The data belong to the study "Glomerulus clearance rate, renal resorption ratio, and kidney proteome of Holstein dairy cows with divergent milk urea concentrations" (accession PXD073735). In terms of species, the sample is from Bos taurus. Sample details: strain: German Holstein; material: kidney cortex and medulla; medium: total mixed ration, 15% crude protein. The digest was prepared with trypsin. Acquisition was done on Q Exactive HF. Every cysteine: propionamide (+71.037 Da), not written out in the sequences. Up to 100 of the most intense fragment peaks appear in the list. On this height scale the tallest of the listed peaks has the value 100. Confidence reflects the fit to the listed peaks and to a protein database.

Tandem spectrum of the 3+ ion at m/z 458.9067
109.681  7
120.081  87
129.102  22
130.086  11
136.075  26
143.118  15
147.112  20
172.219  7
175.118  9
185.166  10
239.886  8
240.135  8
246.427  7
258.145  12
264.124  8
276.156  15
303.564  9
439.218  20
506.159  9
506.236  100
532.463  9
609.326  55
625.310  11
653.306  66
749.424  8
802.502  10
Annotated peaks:
immonium F	120.081
y1-H2O	129.102
y1-NH3	130.086
immonium Y	136.075
y1	147.112
y2-H2O	258.145
y2	276.156
y3	439.218
b4	506.236
y5	609.326
a5	625.310
b5	653.306
Peptide: RFSDFLGLYEK (0.99)
Monoisotopic mass: 1373.6980 Da
Error: +0.2 ppm
Explained intensity: 78%
Backbone bonds with an ion: 6 of 10
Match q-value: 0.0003
Protein match: Sorting nexin-1 (SNX1, Q05B62)
Species: Bos taurus
Precursor neutral mass: 1373.698 Da